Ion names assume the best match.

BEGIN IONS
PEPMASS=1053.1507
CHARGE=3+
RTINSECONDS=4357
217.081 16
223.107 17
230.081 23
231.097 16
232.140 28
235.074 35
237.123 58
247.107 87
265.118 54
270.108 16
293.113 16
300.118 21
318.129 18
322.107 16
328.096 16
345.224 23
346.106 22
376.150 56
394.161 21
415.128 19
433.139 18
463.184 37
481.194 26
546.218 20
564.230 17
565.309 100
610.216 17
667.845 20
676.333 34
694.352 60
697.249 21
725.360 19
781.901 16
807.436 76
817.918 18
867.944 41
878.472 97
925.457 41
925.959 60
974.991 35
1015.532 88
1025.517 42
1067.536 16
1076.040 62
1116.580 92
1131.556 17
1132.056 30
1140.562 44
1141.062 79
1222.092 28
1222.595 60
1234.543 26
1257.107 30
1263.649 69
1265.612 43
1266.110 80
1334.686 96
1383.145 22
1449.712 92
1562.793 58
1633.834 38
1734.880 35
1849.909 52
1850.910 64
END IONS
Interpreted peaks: 217.081 -> int. ES, 231.097 -> int. TE, 232.140 -> y2, 235.074 -> int. SM[Oxidation], 237.123 -> a2, 247.107 -> b2-H2O, 265.118 -> b2, 293.113 -> int. YE, 300.118 -> int. TES-H2O, 318.129 -> int. TES, 322.107 -> int. SM[Oxidation]S, 345.224 -> y3, 376.150 -> b3-H2O, 394.161 -> b3, 463.184 -> b4-H2O, 481.194 -> b4, 564.230 -> b5-CH4SO, 565.309 -> y5, 610.216 -> b5-H2O, 667.845 -> y12^2, 694.352 -> y6, 697.249 -> b6-H2O, 725.360 -> y13^2, 781.901 -> y14^2, 807.436 -> y7, 867.944 -> y16^2, 878.472 -> y8, 925.457 -> y17^2, 925.959 -> y17^2 isotope, 974.991 -> y18^2, 1015.532 -> y9, 1025.517 -> y19^2, 1076.040 -> y20^2, 1116.580 -> y10, 1131.556 -> y21-H2O^2, 1132.056 -> y21-NH3^2, 1140.562 -> y21^2, 1141.062 -> y21^2 isotope, 1222.092 -> y22^2, 1222.595 -> y22^2 isotope, 1263.649 -> y11, 1265.612 -> y23^2, 1266.110 -> y23^2 isotope, 1334.686 -> y12, 1449.712 -> y13, 1562.793 -> y14, 1633.834 -> y15, 1734.880 -> y16, 1849.909 -> y17, 1850.910 -> y17 isotope
Proposed peptide: YTESM[Oxidation]SYETTVDTALDAFTHALEGYLGR (0.99)
Modifications: oxidation on M5
Precursor error: +2.2 ppm
Cleavages seen: 24 of 27
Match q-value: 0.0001
Protein match: Iron-containing alcohol dehydrogenase (Cthe_2579, A3DIK0)
Location: 177-204
Species: Acetivibrio thermocellus
Neutral mass: 3156.430 Da

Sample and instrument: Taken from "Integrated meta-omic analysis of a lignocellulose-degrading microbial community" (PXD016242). Experimental condition: organism: SEM1b microbial consortium (Ruminiclostridium thermocellum, Coprothermobacter proteolyticus, Methanothermobacter thermautotrophicus and others); material: cells from culture; medium: spruce cellulose medium; time: 13 h. The proteins underwent trypsin digestion. The mass spectrometer used was Q Exactive, with HCD as the fragmentation method.